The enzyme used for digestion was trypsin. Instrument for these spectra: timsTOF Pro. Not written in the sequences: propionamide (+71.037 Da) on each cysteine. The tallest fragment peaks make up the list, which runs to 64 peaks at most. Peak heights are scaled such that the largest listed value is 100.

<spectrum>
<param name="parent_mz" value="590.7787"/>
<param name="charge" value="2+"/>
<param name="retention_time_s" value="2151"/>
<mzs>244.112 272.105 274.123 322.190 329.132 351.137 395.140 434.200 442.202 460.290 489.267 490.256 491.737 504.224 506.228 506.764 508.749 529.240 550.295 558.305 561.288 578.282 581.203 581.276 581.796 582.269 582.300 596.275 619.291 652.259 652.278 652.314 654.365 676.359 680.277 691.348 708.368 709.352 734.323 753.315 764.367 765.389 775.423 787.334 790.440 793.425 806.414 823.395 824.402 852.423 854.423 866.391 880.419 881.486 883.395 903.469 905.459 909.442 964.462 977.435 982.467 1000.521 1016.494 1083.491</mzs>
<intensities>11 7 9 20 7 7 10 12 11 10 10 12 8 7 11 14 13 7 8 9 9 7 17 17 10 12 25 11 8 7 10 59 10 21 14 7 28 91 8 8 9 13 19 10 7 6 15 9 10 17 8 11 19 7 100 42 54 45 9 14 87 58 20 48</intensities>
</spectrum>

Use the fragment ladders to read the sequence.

Precursor m/z 590.7787, charge 2+, neutral mass 1179.543 Da.

y ions: C-terminus first, starting mass water plus a proton (19.018):
y? 434.200: +415.182 = residues not identified by this step
y? 581.276: +147.076 = F
y? 652.314: +71.038 = A
y? 765.389: +113.075 = L/I
y? 852.423: +87.034 = S
y? 909.442: +57.019 = G
y? 1083.491: +174.049 = C(+71.04)
MH+ minus the last y ion: 97.06 = P

b fragments, read from the N-terminus, starting with one proton (1.007):
b2 272.105: +271.098 = a gap consistent with C(+71.04) + P
b3 329.132: +57.027 = G
b5 529.240: +200.108 = a gap consistent with L/I + S, or T + V

These singly charged ions give only part of the sequence: PCGSLAF[415.182 Da]. L is written for L/I.

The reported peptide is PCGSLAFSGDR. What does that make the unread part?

415.182 Da is SGDR, whose residues add up to 415.182.
The peptide's calculated mass is 1179.534 Da.

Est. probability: 0.99
Assigned peaks:
244.112 a2
272.105 b2
329.132 b3
434.200 y4
529.240 b5
581.276 y5
582.269 p-NH3++
652.314 y6
765.389 y7
852.423 y8
909.442 y9
1083.491 y10